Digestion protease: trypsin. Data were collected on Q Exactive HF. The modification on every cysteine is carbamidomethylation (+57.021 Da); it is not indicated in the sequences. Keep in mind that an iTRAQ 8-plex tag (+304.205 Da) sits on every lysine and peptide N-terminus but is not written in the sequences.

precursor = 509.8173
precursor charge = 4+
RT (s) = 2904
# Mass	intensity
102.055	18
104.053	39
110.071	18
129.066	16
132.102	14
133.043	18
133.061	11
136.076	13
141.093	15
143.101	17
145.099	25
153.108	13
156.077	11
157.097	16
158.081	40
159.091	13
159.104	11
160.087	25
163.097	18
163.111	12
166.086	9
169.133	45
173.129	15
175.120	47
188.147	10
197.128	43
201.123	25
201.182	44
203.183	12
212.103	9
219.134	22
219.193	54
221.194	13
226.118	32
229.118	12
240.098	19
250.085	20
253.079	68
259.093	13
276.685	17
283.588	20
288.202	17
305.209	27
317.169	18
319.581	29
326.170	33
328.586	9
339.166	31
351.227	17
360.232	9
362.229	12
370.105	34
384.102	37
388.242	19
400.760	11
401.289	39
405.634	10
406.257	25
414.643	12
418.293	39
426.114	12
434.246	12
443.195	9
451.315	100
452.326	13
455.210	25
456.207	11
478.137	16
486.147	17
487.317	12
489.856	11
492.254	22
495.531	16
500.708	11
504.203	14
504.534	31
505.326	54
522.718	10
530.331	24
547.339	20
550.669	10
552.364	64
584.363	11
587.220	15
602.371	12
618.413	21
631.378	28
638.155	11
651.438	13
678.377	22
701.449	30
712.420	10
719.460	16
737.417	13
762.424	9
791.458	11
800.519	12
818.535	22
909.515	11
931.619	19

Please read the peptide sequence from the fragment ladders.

The uncharged mass of the precursor at m/z 509.8173 (4+) is 2035.240 Da.

y ladder (C-terminus first), start = water + proton (19.018):
y1 451.315: +432.297 = K(+304.21)
y2 552.364: +101.049 = T
y3 651.438: +99.074 = V
y5 909.515: +258.077 = a gap consistent with E + E
MH+ exceeds the last y ion by 1126.73, corresponding to a stretch that the mass alone does not identify

b series, reading in from the N-terminus, initial value a proton (1.007):
b1 406.257: +405.250 = T with the terminal +304.21
b2 505.326: +99.069 = V
b3 618.413: +113.087 = L/I
b4 719.460: +101.047 = T
b5 818.535: +99.075 = V
b6 931.619: +113.084 = L/I

b 931.619 plus y 909.515 differs from the neutral mass plus two protons by 196.12 = a gap that may be P + V (this step gives no order)

Putting the steps together: TVLTVL[gap 196.12][gap 258.077]VTK. This is not a full sequence. I and L are not distinguished.

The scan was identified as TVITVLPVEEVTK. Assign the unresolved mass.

The gap of 196.12 is PV, calculated 196.121.
The gap of 258.077 is EE, calculated 258.085.
Peptide mass: 2035.239 Da (calculated).

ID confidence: firm, 99%
Fragment annotation:
y1	451.315
y2	552.364
b2	505.326
b4-18	701.449
b1	406.257
b5	818.535
b3	618.413
b6	931.619
Imm-E	102.055
y2^2	276.685
b4	719.460
y3	651.438
b2-18	487.317
b5-18	800.519
y5	909.515